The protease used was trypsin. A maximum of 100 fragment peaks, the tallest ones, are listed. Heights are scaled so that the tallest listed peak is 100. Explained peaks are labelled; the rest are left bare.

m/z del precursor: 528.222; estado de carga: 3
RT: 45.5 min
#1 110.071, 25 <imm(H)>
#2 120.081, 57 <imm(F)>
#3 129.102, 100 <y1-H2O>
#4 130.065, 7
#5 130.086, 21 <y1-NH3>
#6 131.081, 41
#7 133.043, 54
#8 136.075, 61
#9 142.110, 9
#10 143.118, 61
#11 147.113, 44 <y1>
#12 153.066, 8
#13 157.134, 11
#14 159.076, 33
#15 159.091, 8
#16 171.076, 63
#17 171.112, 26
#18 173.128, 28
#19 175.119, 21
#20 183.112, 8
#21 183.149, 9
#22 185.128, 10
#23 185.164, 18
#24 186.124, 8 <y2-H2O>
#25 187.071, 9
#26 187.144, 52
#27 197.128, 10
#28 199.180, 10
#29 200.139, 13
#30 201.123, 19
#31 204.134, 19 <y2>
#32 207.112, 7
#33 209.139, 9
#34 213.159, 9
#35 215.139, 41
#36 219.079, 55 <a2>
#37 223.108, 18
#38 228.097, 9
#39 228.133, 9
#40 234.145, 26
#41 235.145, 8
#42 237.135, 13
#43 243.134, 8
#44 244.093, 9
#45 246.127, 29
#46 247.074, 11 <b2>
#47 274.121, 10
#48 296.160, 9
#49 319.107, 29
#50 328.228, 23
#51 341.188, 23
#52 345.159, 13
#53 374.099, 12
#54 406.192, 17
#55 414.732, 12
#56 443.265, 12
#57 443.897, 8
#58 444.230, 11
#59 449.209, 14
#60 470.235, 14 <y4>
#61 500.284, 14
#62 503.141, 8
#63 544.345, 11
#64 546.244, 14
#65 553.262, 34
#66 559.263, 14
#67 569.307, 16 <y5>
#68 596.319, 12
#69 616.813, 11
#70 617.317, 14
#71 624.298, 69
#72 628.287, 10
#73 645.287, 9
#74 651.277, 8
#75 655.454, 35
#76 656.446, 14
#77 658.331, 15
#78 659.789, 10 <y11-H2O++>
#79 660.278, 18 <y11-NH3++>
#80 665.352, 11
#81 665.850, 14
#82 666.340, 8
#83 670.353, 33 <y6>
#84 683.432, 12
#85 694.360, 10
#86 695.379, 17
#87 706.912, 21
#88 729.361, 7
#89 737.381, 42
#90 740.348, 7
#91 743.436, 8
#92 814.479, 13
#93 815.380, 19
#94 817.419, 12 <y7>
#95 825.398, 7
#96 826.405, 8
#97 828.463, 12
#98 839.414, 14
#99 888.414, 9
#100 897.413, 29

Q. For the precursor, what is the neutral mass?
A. 1581.644 Da, the result of (m/z minus 1.00728) times 3.

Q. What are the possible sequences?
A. DMQDM(ox)EFTVEHGK
Conf.: 0.95

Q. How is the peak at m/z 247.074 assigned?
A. mz=247.074; ion=b2; description=the first 2 residues (DM), charge 1+

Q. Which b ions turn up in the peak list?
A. b2.

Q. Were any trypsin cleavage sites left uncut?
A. Zero missed sites.